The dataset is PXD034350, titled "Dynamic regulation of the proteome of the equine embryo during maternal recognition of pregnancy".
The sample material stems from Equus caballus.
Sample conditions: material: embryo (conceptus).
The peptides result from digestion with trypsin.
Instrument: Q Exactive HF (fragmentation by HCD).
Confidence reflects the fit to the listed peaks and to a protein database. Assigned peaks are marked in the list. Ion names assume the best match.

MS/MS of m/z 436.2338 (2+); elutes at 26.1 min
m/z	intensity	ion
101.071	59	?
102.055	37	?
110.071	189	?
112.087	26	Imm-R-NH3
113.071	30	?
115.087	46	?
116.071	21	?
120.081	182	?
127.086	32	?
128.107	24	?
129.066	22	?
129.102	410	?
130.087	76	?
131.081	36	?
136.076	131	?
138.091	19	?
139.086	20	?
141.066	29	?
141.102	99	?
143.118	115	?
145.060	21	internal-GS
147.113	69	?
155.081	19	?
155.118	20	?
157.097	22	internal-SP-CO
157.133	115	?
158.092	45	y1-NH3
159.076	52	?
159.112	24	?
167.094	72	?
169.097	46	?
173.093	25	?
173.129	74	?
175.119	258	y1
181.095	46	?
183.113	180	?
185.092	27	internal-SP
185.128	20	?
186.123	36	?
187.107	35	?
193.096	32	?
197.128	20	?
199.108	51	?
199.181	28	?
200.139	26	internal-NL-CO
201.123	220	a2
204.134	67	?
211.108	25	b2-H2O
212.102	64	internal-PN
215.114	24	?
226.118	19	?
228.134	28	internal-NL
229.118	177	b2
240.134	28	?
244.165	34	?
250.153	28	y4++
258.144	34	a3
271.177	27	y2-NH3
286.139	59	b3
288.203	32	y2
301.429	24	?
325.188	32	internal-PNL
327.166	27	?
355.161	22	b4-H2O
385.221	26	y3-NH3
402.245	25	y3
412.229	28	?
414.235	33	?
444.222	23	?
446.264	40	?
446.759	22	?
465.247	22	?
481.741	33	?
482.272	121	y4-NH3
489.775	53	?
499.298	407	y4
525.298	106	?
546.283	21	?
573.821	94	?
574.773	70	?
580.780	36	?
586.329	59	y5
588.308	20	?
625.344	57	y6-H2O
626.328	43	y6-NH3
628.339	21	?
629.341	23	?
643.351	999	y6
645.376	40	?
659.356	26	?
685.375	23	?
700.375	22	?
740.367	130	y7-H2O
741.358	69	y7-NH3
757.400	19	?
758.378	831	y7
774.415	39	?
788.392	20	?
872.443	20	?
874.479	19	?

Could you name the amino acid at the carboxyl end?
It is arginine (R).

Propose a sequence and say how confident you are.
* IDGSPNLR (very strong, 99%)